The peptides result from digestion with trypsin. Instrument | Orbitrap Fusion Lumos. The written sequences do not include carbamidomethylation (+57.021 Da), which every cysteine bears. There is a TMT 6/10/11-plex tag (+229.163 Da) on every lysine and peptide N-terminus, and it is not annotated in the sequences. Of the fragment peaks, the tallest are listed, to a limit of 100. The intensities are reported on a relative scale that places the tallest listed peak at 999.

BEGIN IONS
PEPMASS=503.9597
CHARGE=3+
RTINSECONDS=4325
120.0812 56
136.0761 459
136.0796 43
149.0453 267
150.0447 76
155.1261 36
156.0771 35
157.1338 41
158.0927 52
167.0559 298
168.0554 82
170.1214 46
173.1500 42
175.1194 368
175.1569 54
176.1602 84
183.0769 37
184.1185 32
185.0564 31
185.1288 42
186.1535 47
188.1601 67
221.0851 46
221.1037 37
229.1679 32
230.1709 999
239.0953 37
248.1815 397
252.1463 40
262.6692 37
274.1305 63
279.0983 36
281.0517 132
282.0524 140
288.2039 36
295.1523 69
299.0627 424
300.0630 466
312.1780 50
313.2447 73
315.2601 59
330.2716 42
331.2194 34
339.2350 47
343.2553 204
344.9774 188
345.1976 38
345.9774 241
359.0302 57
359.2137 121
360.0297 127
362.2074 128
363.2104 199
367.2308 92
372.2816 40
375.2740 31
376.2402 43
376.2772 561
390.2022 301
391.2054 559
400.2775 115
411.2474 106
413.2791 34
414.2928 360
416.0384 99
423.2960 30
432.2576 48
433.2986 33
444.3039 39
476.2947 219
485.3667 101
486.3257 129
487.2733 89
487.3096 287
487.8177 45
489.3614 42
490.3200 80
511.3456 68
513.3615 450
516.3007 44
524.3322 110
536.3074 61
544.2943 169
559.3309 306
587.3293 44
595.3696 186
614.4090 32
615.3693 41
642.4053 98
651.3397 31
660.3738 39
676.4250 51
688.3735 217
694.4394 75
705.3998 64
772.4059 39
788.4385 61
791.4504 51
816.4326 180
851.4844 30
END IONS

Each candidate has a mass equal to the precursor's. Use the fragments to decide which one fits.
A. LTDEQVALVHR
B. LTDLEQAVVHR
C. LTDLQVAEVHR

Option A. How many b and y ions match? 12 for A, 6 for B and 6 for C.

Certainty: 99%
Matched peaks: 158.0927 = y1-NH3, 175.1194 = y1, 230.1709 = intact tag, 262.6692 = y4²⁺, 295.1523 = y2-NH3, 312.1780 = y2, 315.2601 = a1, 343.2553 = b1, 411.2474 = y3, 444.3039 = b2, 524.3322 = y4, 559.3309 = b3, 595.3696 = y5, 660.3738 = a4, 688.3735 = b4, 694.4394 = y6, 788.4385 = a5, 816.4326 = b5